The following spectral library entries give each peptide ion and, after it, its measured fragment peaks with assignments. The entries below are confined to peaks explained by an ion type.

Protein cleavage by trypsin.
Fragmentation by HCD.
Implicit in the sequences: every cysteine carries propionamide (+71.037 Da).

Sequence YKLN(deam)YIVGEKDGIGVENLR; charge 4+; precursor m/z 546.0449
• 157.097; 8 int. VG
• 158.093; 6 y1-NH3
• 159.077; 4 int. GE-CO
• 171.113; 5 int. GI
• 175.119; 33 y1
• 187.071; 4 int. GE
• 200.139; 4 int. NL-CO
• 201.123; 9 int. LN(deam)-CO
• 226.082; 4 int. EN-H2O
• 228.134; 7 int. NL
• 229.118; 8 int. LN(deam)
• 240.133; 11 int. EK-H2O
• 244.092; 5 int. EN
• 258.145; 4 int. EK
• 270.182; 5 int. IVG
• 271.175; 5 y2-NH3
• 275.138; 3 b2-NH3
• 279.098; 5 int. N(deam)Y
• 286.140; 5 int. VGE
• 288.203; 11 y2
• 292.165; 17 b2
• 297.154; 5 int. GEK-H2O
• 301.151; 7 int. KDG
• 315.166; 4 int. GEK
• 357.212; 5 int. KLN(deam)
• 385.216; 9 y3-NH3
• 387.238; 3 b3-H2O
• 392.181; 20 int. LN(deam)Y
• 402.246; 39 y3
• 405.250; 7 b3
• 414.234; 9 int. VGEK
• 430.192; 13 int. GEKD
• 505.266; 4 int. LN(deam)YI
• 513.275; 11 y4-H2O
• 520.276; 19 b4
• 531.288; 100 y4
• 550.803; 4 y10++
• 551.304; 5 y10++ 13C
• 630.358; 16 y5
• 643.842; 11 y12++
• 683.339; 39 b5
• 687.378; 75 y6
• 693.374; 12 y13++
• 768.428; 6 a6
• 796.421; 30 b6
• 800.461; 10 y7
• 857.483; 34 y8
• 895.488; 7 b7
• 972.508; 37 y9
• 1081.547; 4 b9
• 1100.603; 5 y10
Posterior probability: 99%

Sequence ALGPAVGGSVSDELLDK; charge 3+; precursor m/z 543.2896
• 129.102; 69 y1-H2O
• 130.086; 35 y1-NH3
• 147.113; 45 y1
• 157.133; 86 a2
• 185.128; 35 b2
• 226.118; 47 int. GPA
• 228.134; 12 int. AVG
• 242.149; 13 b3
• 262.140; 43 y2
• 268.165; 13 int. LGP
• 325.188; 18 int. GPAV
• 332.109; 29 int. SDE
• 358.160; 21 int. DEL
• 375.224; 37 y3
• 410.243; 19 b5
• 445.191; 27 int. SDEL
• 488.310; 25 y4
• 509.310; 22 b6
• 599.339; 11 y5-H2O
• 617.349; 27 y5
• 692.374; 22 b9-H2O
• 710.384; 14 b9
• 732.378; 34 y6
• 819.409; 100 y7
• 918.472; 10 y8
• 1119.557; 18 y11
Posterior probability: 99%

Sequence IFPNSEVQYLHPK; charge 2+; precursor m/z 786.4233
• 110.072; 22 imm. H
• 120.081; 77 imm. F
• 129.102; 90 y1-H2O
• 130.086; 27 y1-NH3
• 136.076; 39 imm. Y
• 147.113; 49 y1
• 226.155; 22 y2-H2O
• 233.165; 66 a2
• 244.165; 100 y2
• 261.159; 18 b2
• 299.135; 22 int. PNS
• 381.223; 41 y3
• 428.174; 25 int. PNSE
• 647.330; 20 y11-H2O++
• 647.823; 20 y11-NH3++
• 656.338; 87 y11++
• 657.375; 28 y5
• 768.406; 23 y6-NH3
• 777.409; 29 precursor-H2O++
• 884.498; 39 y7
• 915.456; 31 b8
• 1013.543; 21 y8
• 1100.573; 50 y9
• 1214.621; 34 y10
• 1311.672; 55 y11
Posterior probability: 90%